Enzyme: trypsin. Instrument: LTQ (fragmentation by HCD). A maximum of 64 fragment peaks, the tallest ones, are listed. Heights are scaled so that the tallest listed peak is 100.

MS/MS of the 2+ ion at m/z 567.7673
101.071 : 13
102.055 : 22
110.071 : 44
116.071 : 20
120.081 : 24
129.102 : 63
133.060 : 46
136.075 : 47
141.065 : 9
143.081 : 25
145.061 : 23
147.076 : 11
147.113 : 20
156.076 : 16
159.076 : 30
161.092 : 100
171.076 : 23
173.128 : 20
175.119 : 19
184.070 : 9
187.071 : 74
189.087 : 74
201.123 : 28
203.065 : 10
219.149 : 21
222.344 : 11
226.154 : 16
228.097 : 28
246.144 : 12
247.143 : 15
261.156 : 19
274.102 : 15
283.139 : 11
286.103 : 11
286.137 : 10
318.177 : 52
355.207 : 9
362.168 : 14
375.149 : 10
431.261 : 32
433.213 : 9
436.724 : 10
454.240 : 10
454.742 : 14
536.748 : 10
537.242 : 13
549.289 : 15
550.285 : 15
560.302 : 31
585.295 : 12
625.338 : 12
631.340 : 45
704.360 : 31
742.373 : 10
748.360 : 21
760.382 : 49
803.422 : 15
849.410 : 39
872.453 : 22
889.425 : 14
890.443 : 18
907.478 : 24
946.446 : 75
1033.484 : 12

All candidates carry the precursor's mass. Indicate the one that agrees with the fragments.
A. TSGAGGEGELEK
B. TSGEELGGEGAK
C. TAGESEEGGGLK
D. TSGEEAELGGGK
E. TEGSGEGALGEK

The answer is D, TSGEEAELGGGK.

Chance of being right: 99%
Fragment matches: 161.09 (a2) | 946.45 (y10) | 189.09 (b2) | 129.10 (y1-H2O) | 318.18 (y4) | 760.38 (y8) | 631.34 (y7) | 431.26 (y5) | 560.30 (y6) | 228.10 (b3-H2O) | 171.08 (b2-H2O) | 102.06 (imm. E) | 147.11 (y1) | 261.16 (y3) | 274.10 (SGE internal) | 889.43 (y9) | 1033.48 (y11) | 742.37 (y8-H2O) | 375.15 (b4)